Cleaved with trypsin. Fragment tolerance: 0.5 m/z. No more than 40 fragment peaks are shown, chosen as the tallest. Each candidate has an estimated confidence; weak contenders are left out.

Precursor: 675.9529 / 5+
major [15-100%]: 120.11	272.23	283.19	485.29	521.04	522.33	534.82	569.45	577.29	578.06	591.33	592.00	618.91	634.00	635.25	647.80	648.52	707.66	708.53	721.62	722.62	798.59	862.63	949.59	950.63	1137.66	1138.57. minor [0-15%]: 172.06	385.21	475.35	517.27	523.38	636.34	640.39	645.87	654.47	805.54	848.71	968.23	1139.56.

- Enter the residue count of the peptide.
  31 residues.

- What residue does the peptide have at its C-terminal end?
  Arginine, i.e. R.

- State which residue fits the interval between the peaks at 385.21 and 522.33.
  Subtraction gives 137.12, which matches the residue mass of histidine (H) (137.06).

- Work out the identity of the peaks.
  272.23: y2, 385.21: y3, 522.33: y4, 805.54: y7, 949.59: y9, 475.35: y9²⁺, 1137.66: y11, 618.91: y12²⁺, 654.47: y13²⁺, 968.23: y19²⁺, 485.29: b8²⁺, 534.82: b9²⁺, 591.33: b10²⁺, 721.62: b12²⁺, 862.63: b15²⁺, 577.29: b5-NH3, 647.80: b11²⁺ or b17³⁺, 798.59: y15²⁺ or b14²⁺, 120.11: immonium F, 523.38: y4 M+1, 950.63: y9 M+1, 1138.57: y11 M+1

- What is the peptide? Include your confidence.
  RRPPSQC(cam)SVLLFPGQGC(cam)QAVGMGSGLLHLPR
Certainty: 0.99

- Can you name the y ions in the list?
  y2, y3, y4, y7, y9, y11, y12, y13 and y19.

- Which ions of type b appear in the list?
  b8, b9, b10, b12 and b15.

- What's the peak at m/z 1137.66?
  Ion: y11. m/z: 1137.66. Corresponds to the last 11 residues (GMGSGLLHLPR), charge 1+.